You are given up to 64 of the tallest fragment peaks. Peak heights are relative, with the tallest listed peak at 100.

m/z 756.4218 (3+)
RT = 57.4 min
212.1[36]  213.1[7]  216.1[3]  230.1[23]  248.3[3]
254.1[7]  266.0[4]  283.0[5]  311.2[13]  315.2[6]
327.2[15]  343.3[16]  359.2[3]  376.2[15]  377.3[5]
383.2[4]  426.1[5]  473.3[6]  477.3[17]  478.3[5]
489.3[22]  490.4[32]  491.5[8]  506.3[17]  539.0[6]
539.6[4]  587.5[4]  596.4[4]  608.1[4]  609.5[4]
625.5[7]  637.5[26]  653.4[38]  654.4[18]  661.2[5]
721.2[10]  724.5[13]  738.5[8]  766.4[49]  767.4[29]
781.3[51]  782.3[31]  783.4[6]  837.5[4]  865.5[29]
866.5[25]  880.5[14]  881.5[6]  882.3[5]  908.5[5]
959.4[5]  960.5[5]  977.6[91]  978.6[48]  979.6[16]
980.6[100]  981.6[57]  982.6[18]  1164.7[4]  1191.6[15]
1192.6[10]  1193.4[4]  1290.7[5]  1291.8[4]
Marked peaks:
376.2  y1
477.3  y2
724.5  y4
781.3  y5
880.5  y6
977.6  y7
489.3  y7 2+
539.0  y8 2+
343.3  b1
490.4  b2
653.4  b3
327.2  b3 2+
766.4  b4
865.5  b5
980.6  b6
1191.6  b8
1290.7  b9
359.2  y1-NH3
959.4  y7-H2O
960.5  y7-NH3
315.2  a1
738.5  a4
377.3  y1 M+1
478.3  y2 M+1
491.5  b2 M+1
654.4  b3 M+1
767.4  b4 M+1
782.3  y5 M+1
881.5  y6 M+1
978.6  y7 M+1
981.6  b6 M+1
1192.6  b8 M+1
1291.8  b9 M+1
Suggested sequence: [TMT6plex]-LFYLVDPNVPVGSC[Carbamidomethyl]TK[TMT6plex]
Reliability: 99%
Alternatives: -
Modified residues: a TMT 6/10/11-plex tag on the N-terminus, carbamidomethylation on C14 and a TMT 6/10/11-plex tag on K16
Formula: C99[13C]8H169N21[15N]2O28S
Theoretical neutral mass: 2266.2437 Da
Precursor mass error: -0.1 ppm
Intensity explained: 73%
Backbone bonds with an ion: 13 of 15
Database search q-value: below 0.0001
Taxon: Mus musculus
Neutral mass: 2266.244 Da
Stretches of unproven order: P7-N8, S13-C14

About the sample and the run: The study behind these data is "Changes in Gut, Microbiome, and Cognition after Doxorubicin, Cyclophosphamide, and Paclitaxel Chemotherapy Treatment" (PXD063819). This one is from Mus musculus. Peptides were produced with trypsin as the protease. Instrument for these spectra: Orbitrap Eclipse. MS2 resolution: low (0.5 m/z tolerance).